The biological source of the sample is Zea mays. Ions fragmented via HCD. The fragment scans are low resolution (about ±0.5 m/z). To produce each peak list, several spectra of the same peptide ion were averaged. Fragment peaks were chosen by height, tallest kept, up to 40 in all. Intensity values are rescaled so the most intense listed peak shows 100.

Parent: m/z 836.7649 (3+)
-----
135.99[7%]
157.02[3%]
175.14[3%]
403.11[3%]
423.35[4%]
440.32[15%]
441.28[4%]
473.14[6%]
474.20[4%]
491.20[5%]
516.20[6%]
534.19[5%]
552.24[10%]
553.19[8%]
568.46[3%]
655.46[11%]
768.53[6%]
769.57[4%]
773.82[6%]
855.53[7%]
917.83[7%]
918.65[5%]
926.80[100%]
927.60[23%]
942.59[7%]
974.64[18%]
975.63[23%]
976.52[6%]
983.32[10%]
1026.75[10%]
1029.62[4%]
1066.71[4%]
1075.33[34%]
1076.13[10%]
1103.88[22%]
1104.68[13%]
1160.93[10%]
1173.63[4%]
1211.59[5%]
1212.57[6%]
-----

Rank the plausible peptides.
1. STNGPSLPSRPAGLGSSSSLSQPPAR [0.99]

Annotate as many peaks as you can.
175.14 y1, 423.35 y4-NH3, 440.32 y4, 441.28 y4 isotope, 568.46 y5, 655.46 y6, 768.53 y7, 855.53 y8, 926.80 y19^2, 942.59 y9, 983.32 y20^2, 1026.75 y21^2, 1029.62 y10, 1075.33 y22^2, 1103.88 y23^2, 1160.93 y24^2, 1173.63 y12

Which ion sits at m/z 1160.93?
The ion y24^2 accounts for m/z 1160.93: the last 24 residues (NGPSLPSRPAGLGSSSSLSQPPAR), charge 2+.